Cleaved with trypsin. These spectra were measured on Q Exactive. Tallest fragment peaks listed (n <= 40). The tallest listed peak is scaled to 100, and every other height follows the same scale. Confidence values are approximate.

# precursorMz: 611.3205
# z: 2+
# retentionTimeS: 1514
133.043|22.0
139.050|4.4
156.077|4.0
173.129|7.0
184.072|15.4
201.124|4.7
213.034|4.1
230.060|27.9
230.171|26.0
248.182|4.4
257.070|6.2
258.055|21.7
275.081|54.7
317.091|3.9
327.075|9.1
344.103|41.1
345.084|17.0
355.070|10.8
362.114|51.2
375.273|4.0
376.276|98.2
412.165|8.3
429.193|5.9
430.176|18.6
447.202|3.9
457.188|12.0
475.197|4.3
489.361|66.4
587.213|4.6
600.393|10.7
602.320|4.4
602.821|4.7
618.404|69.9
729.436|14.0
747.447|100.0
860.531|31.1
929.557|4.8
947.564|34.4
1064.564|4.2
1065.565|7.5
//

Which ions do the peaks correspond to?
376.28 y1 | 489.36 y2 | 618.40 y3 | 747.45 y4 | 860.53 y5 | 947.56 y6 | 275.08 b2 | 362.11 b3 | 475.20 b4 | 600.39 y3-H2O | 729.44 y4-H2O | 929.56 y6-H2O | 257.07 b2-H2O | 258.06 b2-NH3 | 344.10 b3-H2O | 345.08 b3-NH3 | 457.19 b4-H2O | 587.21 b5-NH3 | 133.04 a1 | 447.20 a4 | 602.32 p-H2O²⁺ | 173.13 int SL-CO | 201.12 int SL | 230.17 whole tag | 602.82 p-H2O²⁺+i

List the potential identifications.
C[Carbamidomethyl]NSLEEIK[TMT6plex], very high